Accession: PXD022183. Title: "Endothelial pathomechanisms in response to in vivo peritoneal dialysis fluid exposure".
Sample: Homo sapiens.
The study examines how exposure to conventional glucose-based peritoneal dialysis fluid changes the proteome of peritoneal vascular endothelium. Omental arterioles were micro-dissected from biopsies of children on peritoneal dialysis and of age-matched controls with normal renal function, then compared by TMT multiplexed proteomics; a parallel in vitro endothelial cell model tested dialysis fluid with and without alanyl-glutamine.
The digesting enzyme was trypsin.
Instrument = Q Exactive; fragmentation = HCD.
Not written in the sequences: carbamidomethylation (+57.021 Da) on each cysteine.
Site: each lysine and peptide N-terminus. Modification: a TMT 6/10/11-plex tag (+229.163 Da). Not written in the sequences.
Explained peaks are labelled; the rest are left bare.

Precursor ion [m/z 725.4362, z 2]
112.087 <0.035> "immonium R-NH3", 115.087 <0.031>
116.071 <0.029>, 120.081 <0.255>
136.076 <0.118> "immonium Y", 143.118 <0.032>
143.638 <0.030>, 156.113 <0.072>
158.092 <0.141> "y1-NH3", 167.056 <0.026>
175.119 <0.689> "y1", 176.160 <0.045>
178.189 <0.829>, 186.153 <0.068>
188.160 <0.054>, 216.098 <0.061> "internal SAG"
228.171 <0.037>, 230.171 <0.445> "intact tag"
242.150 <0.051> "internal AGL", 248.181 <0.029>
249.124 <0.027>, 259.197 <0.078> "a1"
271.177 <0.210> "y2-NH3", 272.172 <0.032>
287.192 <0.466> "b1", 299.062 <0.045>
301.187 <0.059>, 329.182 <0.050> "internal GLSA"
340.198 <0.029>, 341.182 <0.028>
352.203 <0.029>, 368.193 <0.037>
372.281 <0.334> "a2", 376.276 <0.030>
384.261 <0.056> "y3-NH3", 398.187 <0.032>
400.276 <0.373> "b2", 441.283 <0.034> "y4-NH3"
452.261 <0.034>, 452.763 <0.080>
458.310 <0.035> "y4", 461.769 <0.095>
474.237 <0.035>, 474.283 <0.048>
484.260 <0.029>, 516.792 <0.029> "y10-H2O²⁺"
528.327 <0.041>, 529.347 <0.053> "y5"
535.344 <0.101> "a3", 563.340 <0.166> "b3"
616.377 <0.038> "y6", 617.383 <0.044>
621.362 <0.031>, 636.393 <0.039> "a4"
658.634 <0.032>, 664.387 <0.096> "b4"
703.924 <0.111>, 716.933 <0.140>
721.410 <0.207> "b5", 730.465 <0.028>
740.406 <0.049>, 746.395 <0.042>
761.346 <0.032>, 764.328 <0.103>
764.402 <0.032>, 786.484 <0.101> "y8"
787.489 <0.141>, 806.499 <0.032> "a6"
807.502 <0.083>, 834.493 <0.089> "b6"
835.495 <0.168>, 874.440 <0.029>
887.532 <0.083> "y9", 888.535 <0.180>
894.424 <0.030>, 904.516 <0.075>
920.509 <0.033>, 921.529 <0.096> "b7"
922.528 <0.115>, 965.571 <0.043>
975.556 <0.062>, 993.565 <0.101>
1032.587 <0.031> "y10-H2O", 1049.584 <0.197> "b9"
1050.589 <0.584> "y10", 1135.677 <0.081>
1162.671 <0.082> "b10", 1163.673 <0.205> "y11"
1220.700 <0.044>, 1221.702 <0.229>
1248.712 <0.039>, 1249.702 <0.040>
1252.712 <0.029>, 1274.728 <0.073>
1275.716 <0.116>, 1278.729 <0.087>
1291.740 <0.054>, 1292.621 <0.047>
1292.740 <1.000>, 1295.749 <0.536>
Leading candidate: GIYTGLSAGLLR [0.99]
Mods: only the fixed ones
Explained intensity: 46%
Backbone bonds with an ion: 11 of 11
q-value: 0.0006
Source protein: Mitochondrial 2-oxoglutarate/malate carrier protein (SLC25A11, Q02978)
Species: Homo sapiens
Observed mass: 1448.858 Da